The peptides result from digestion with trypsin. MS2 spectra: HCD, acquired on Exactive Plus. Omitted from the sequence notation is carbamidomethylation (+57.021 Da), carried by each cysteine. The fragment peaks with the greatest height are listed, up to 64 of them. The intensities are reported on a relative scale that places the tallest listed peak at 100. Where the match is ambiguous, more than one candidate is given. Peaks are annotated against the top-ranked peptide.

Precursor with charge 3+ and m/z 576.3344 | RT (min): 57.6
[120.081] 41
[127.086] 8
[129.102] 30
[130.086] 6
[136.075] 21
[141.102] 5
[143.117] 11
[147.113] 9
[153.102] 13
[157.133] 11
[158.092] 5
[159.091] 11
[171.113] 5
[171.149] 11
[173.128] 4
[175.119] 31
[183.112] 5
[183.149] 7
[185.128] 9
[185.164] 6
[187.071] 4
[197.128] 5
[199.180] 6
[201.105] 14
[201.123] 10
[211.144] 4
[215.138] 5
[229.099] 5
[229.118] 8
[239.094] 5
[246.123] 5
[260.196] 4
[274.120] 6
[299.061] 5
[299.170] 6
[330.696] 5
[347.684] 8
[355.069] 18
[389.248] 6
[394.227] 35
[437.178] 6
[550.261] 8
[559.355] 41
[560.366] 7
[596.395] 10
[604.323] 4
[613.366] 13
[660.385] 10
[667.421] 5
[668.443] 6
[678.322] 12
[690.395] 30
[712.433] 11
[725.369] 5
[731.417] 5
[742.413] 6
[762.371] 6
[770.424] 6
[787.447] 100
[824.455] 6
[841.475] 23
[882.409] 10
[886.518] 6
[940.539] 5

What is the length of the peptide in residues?
16 residues long.

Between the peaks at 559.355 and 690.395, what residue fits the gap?
The gap is 131.040, which matches methionine (M), residue mass 131.040.

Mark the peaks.
175.119 → y1 +R
389.248 → y3 +TL
559.355 → y5 +GI
690.395 → y6 +M
787.447 → y7 +P
394.227 → y7^2+
886.518 → y8 +V
613.366 → b6
712.433 → b7 +V
841.475 → b8 +E
940.539 → b9 +V
158.092 → y1-17
770.424 → y7-17
211.144 → b2-17
824.455 → b8-17
604.323 → b12-18^2+
143.117 → internal-GL-28
171.113 → internal-GL
197.128 → internal-VP
201.105 → internal-PM-28
201.123 → internal-VE-28
215.138 → internal-IT
229.099 → internal-PM
229.118 → internal-VE

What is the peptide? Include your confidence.
VKNTGLVEVPMGITLR 99%

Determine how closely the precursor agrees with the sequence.
That is an error of +0.1 ppm, since the calculated m/z is 576.3343.

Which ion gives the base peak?
Peak m/z 787.447 -> y7: the last 7 residues (PMGITLR), charge 1+.